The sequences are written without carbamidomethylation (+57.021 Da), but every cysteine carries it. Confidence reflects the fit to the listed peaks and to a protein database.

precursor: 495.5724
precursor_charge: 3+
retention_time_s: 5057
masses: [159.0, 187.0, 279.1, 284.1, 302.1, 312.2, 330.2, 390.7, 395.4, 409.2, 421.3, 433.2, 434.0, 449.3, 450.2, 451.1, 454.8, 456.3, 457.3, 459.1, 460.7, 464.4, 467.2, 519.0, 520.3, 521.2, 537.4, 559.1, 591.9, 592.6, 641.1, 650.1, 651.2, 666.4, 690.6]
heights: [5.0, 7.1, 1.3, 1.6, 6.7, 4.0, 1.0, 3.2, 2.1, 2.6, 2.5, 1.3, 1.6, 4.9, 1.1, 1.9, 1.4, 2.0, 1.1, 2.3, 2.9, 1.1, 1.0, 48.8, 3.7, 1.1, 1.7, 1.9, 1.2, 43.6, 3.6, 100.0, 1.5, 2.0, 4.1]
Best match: DADFAGEIEKSFR
Estimated probability: 99%
Could also be: none close
Mods: none; Chemical formula: C65H97N17O23; Monoisotopic mass: 1483.6943 Da; Mass error: +0.7 ppm; Explained intensity: 82%; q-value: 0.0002; Protein's organism: Schizosaccharomyces pombe; Measured neutral mass: 1483.695 Da
Fragment matches: y3 at 409.2; y5 at 666.4; y9++ at 519.0; y10++ at 592.6; y11++ at 650.1; b2 at 187.0; b3 at 302.1; b4 at 449.3; b5 at 520.3; a4 at 421.3; b4 isotope at 450.2; b5 isotope at 521.2

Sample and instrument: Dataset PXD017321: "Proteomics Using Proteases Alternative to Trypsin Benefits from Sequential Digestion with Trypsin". The specimen is from Schizosaccharomyces pombe OY26. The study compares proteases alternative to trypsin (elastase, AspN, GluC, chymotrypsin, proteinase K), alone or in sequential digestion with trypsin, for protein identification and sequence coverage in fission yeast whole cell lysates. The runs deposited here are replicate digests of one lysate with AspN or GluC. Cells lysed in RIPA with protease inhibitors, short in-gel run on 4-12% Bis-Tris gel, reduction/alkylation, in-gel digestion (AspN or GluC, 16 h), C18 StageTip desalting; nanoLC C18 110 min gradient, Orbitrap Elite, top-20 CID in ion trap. Experimental condition: strain: oy26; material: whole cell lysate; extract: in-gel digest with AspN. Proteolysis was carried out with Asp-N. The mass spectrometer used was LTQ Orbitrap Elite, with CID as the fragmentation method. Fragment tolerance: 0.5 m/z.